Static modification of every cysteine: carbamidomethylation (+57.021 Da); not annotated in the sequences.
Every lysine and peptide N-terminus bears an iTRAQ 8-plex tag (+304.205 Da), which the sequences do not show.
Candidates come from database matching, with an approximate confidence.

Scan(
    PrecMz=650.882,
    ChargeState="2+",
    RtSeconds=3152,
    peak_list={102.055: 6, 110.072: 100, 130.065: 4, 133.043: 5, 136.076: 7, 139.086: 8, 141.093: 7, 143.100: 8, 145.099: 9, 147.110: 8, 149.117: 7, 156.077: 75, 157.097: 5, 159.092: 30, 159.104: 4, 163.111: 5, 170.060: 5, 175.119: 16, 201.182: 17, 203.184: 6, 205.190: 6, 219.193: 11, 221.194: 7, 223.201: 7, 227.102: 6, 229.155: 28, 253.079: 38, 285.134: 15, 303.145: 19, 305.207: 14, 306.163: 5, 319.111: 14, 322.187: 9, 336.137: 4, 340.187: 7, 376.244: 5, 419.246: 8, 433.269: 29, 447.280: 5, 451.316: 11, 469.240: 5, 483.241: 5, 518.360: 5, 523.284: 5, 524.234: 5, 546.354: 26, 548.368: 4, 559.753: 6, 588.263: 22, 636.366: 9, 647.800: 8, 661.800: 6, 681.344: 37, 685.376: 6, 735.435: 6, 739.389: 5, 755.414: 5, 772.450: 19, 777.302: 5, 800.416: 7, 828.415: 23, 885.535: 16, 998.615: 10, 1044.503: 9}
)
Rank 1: QLPELLFH
Match confidence: firm, 99%
Alternative assignments: none close
Modifications: only the fixed ones
Theoretical neutral mass: 1299.7494 Da
Intensity explained: 40%
From protein: Membrane-associated protein Hem (C7M84_010696, A0A3R7M9U9)
Organism: Penaeus vannamei
Precursor neutral mass: 1299.749 Da
Residues whose order the peaks leave open: P3-E4
Fragment assignments: immonium E 102.055, immonium H 110.072, y1 156.077, y2-H2O 285.134, y2 303.145, int(LPE) 340.187, b1 433.269, a2 518.360, b2 546.354, y6 755.414, b4 772.450, b5 885.535, b6 998.615

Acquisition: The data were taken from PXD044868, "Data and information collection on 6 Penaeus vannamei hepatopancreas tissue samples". Species: Penaeus vannamei. Conditions of this sample: material: hepatopancreas; treatment: white spot syndrome virus infection; time: 12 h post infection. The peptides come from proteins digested with trypsin. Data acquired on Q Exactive HF.